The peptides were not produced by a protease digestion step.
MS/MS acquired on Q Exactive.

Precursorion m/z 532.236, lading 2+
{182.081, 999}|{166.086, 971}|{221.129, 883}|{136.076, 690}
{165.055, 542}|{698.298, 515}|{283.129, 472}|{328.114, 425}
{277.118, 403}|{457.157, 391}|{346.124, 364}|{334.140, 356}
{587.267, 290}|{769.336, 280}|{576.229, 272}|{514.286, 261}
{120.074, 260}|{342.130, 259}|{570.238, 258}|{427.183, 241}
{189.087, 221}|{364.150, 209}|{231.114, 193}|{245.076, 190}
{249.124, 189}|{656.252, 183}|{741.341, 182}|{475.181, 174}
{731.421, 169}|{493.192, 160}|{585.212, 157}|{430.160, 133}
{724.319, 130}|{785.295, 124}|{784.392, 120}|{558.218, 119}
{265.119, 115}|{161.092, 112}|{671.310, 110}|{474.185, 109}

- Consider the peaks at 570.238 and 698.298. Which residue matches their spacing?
  The gap amounts to 128.060; the matching residue is glutamine (Q) at residue mass 128.059.

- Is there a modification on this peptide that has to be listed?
  No, none.

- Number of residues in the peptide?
  It has 9 residues.

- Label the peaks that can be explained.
  166.086 y1 +F | 570.238 b5 | 698.298 b6 +Q | 769.336 b7 +A | 277.118 y2-H2O | 741.341 a7

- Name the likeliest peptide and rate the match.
  LPEDDQAEF
Estimated confidence: 0.99

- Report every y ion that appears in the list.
  y1.

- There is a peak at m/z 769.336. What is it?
  At m/z 769.336 the ion is b7, which denotes the first 7 residues (LPEDDQA), charge 1+.